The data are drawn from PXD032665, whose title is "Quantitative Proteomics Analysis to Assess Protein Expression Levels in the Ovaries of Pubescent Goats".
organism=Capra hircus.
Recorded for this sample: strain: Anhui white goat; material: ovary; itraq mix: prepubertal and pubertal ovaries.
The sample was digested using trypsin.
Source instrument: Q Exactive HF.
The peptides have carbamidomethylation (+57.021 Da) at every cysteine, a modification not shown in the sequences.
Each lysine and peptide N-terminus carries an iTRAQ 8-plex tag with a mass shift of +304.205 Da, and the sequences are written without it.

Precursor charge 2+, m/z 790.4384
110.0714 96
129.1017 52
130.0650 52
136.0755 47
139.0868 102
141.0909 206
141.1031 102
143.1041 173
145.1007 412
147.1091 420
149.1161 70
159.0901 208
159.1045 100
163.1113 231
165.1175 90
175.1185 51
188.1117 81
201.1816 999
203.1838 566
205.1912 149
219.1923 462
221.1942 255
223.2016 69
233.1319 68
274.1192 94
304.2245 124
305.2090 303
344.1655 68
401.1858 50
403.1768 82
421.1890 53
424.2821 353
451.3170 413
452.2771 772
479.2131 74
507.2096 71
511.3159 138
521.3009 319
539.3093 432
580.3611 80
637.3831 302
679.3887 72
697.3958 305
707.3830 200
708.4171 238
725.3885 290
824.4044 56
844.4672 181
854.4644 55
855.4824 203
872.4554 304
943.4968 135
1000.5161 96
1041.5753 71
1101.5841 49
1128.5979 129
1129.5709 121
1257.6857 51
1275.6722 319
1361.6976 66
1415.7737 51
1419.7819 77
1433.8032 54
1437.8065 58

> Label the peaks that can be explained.
451.3170: y1 +K; 580.3611: y2 +E; 637.3831: y3 +G; 708.4171: y4 +A; 855.4824: y5 +F; 1041.5753: y6 +W; 1128.5979: y7 +S; 452.2771: b1 +F; 539.3093: b2 +S; 725.3885: b3 +W; 872.4554: b4 +F; 943.4968: b5 +A; 1000.5161: b6 +G; 1129.5709: b7 +E; 521.3009: b2-H2O; 707.3830: b3-H2O; 854.4644: b4-H2O; 424.2821: a1; 511.3159: a2; 697.3958: a3; 844.4672: a4; 274.1192: int(SW); 403.1768: int(SWF-H2O); 421.1890: int(SWF); 159.0901: imm(W); 305.2090: intact tag

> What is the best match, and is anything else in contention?
FSWFAGEK [very high, 99%]

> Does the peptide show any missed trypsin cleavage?
Zero missed sites.

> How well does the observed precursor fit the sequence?
Against the calculated m/z of 790.4401, the error is -2.1 ppm.